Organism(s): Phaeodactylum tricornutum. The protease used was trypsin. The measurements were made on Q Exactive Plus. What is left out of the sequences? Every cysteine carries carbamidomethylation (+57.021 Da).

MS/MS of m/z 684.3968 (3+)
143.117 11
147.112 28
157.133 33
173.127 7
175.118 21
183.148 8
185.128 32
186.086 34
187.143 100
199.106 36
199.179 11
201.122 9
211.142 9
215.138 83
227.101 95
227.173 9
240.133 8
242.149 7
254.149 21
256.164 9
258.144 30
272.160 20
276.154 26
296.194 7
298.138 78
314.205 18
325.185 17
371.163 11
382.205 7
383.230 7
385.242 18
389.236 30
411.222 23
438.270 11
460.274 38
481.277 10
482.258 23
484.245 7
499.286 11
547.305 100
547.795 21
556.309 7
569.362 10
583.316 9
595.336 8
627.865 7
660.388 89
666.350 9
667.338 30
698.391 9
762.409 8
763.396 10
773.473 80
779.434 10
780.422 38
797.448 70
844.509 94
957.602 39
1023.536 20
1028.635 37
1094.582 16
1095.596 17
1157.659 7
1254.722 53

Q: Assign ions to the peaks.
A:
147.112 y1 +K
276.154 y2 +E
389.236 y3 +L
460.274 y4 +A
547.305 y5 +S
660.388 y6 +L
773.473 y7 +L
844.509 y8 +A
957.602 y9 +L
1028.635 y10 +A
1254.722 y12 +PE
627.865 y12++
215.138 b2 +TL
314.205 b3 +V
499.286 b5 +NA
556.309 b6 +G
797.448 b8 +QL
1023.536 b10 +PE
1094.582 b11 +A
258.144 y2-H2O
296.194 b3-H2O
411.222 b4-NH3
481.277 b5-H2O
482.258 b5-NH3
666.350 b7-H2O
667.338 b7-NH3
779.434 b8-H2O
780.422 b8-NH3
187.143 a2
157.133 AL-CO internal
173.127 LS-CO internal
183.148 LP-CO internal
185.128 AL internal
186.086 NA internal
199.106 PE-CO internal
199.179 LL-CO internal
201.122 LS internal
211.142 LP internal
227.101 PE internal
227.173 LL internal
242.149 QL internal
254.149 LSA-H2O internal
256.164 ALA internal
272.160 LSA internal
298.138 PEA internal
371.163 NAGQ internal
385.242 ALLS internal

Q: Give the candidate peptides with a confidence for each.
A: {"TLVNAGQLPEALALLSALEK": 0.99}